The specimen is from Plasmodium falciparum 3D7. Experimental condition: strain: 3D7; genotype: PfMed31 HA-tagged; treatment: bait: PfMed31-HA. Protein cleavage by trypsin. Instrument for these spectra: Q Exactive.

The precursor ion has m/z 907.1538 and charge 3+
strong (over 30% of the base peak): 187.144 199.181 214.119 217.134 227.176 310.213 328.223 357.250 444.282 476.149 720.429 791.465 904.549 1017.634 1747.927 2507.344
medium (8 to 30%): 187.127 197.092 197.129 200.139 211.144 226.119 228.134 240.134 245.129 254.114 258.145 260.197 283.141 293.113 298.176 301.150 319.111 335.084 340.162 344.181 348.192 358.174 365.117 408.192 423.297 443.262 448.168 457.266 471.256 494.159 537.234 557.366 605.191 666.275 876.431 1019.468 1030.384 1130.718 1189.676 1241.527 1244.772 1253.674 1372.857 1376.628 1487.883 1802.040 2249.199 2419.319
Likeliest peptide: NVSGLC[Propionamide]C[Carbamidomethyl]LSNIDKNIIIAYLSPIK (75%); else another sequence or form (25%)
Ions assigned: 197.092 is b_2-NH3, 199.181 is II-CO internal, 200.139 is NI-CO internal, 211.144 is PI internal, 214.119 is b_2, 227.176 is II internal, 228.134 is NI internal, 240.134 is SGL-H2O internal, 258.145 is SGL internal, 260.197 is y_2, 283.141 is b_3-H2O, 298.176 is LSP internal, 301.150 is b_3, 335.084 is C[Propionamide]C[Carbamidomethyl] internal, 340.162 is b_4-H2O, 348.192 is IAY internal, 357.250 is y_3, 358.174 is b_4, 443.262 is a_5, 444.282 is y_4, 448.168 is LC[Propionamide]C[Carbamidomethyl] internal, 471.256 is b_5, 557.366 is y_5, 720.429 is y_6, 791.465 is y_7, 904.549 is y_8, 1017.634 is y_9, 1130.718 is y_10, 1244.772 is y_11, 1253.674 is y_22^2+, 1372.857 is y_12, 1487.883 is y_13, 1802.040 is y_16, 2249.199 is y_19, 2419.319 is y_21